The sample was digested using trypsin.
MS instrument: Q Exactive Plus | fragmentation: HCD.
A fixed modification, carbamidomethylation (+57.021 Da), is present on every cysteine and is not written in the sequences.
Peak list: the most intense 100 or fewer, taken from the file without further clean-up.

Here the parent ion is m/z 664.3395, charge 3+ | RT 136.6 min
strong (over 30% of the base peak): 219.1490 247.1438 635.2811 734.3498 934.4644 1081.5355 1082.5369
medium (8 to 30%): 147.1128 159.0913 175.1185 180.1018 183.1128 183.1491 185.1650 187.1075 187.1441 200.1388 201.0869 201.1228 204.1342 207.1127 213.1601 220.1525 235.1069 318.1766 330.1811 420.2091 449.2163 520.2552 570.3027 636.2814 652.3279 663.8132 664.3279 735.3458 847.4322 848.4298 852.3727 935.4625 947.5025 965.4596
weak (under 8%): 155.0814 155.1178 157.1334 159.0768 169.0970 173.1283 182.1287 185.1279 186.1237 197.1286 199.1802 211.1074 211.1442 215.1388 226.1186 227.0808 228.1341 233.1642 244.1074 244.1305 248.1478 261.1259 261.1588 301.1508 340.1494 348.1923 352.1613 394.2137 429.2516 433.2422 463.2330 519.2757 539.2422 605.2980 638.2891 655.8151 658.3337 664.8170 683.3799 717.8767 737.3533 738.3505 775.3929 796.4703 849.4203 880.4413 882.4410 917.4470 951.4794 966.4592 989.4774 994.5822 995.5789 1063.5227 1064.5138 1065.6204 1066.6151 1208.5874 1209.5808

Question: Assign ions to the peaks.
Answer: y2 at 204.13, y8 at 852.37, y9 at 965.46, y1 at 147.11, y2-17 at 187.11, b6-18 at 652.33, a2 at 200.14, y4 at 420.21, y7 at 737.35, b3-17 at 340.15, y11 at 1208.59, prec-18^3 at 658.33, b5-18 at 539.24, y16^2 at 882.44, y13^2 at 717.88, y2-18 at 186.12, b8-18 at 880.44, y11 M+1 at 1209.58, y5 at 519.28, y9 M+1 at 966.46, y7 M+1 at 738.35, b2 at 228.13, b2-17 at 211.11

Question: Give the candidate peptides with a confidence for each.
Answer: QVEAELIDKLDSMVSEGK, probability 0.99

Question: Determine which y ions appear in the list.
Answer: y1, y2, y4, y5, y7, y8, y9, y11, y13 and y16.

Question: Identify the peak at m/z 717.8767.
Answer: The ion y13^2 accounts for m/z 717.8767: the last 13 residues (LIDKLDSMVSEGK), charge 2+.

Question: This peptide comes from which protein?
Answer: Dedicator of cytokinesis protein 3 (Dock3, Q8CIQ7), residues 1131 to 1148.